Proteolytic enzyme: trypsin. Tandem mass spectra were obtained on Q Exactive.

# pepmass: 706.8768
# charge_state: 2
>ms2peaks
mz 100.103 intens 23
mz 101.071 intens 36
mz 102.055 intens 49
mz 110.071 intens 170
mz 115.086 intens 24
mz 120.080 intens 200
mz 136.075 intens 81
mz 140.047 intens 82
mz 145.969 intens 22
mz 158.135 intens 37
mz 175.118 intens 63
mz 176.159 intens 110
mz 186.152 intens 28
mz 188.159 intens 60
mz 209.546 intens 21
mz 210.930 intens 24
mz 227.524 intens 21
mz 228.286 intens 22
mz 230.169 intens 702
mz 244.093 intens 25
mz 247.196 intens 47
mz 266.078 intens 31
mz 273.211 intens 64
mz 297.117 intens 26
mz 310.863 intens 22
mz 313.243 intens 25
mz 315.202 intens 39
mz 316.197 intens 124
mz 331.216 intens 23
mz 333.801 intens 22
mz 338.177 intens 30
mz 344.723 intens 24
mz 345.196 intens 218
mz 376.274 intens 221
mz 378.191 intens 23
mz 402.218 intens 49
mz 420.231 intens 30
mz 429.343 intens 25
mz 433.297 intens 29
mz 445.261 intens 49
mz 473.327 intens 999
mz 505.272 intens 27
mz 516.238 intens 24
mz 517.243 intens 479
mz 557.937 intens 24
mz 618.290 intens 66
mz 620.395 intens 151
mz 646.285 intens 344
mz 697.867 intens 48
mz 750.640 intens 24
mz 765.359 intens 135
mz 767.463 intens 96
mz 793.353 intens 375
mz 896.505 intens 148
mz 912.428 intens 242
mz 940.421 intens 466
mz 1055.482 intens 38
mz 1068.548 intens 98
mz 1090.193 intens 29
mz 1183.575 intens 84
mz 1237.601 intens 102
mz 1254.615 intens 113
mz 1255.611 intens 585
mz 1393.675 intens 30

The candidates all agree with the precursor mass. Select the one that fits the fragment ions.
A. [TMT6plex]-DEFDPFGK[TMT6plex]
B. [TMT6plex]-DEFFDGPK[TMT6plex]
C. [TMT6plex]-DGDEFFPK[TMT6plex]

C ([TMT6plex]-DGDEFFPK[TMT6plex]). Ion matches (b and y): 4 for A, 5 for B and 12 for C.

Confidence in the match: secure, 99%
Identified fragments: 102.055 = Imm-E | 120.080 = Imm-F | 230.169 = cleaved tag | 345.196 = b1 | 376.274 = y1 | 402.218 = b2 | 473.327 = y2 | 517.243 = b3 | 618.290 = a4 | 620.395 = y3 | 646.285 = b4 | 697.867 = precursor-18^2+ | 765.359 = a5 | 767.463 = y4 | 793.353 = b5 | 896.505 = y5 | 912.428 = a6 | 940.421 = b6 | 1068.548 = y7